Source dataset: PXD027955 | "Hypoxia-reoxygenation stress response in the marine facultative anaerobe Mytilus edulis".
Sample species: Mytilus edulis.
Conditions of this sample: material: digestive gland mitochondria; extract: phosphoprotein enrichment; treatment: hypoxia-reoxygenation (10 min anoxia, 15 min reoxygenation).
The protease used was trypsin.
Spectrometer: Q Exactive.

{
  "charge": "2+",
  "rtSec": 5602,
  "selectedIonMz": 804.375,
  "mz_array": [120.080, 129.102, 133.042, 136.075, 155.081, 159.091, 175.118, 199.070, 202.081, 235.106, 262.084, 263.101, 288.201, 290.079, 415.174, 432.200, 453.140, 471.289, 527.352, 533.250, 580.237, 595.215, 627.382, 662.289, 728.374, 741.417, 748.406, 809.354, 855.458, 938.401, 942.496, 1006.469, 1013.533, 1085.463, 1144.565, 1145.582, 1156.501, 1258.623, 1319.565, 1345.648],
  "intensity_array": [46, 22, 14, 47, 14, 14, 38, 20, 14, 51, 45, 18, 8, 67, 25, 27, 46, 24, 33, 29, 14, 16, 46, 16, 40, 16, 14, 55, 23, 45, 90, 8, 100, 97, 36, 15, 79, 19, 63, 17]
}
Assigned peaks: y1 +R at 175.118; y2 +L at 288.201; y5 +PEL at 627.382; y6 +N at 741.417; y7 +N at 855.458; y8 +S at 942.496; y9 +A at 1013.533; y10 +M at 1144.565; y11 +N at 1258.623; y12 +S at 1345.648; b2 +DF at 263.101; b5 +SNM at 595.215; a2 at 235.106; Imm-F at 120.080
Hits:
1. DFSNMASNNPELLR - 0.99
Formula: C67H106N20O24S
Explained intensity: 37%
Cleavages seen: 10 of 13
From protein: ACAP (MEDL_44499, A0A8S3TJM5)
Neutral mass: 1606.735 Da
Order taken from the database: D1-F2, P10-L12
Likely co-fragmented peptide: C(cam)EYAFEFETPC(cam)R, charge 2, m/z 804.83; its peaks: b2 at 290.079; y3 at 432.200; b3 at 453.140; y4 at 533.250; y5 at 662.289; y6 at 809.354; y7 at 938.401; y8 at 1085.463; y9 at 1156.501; y10 at 1319.565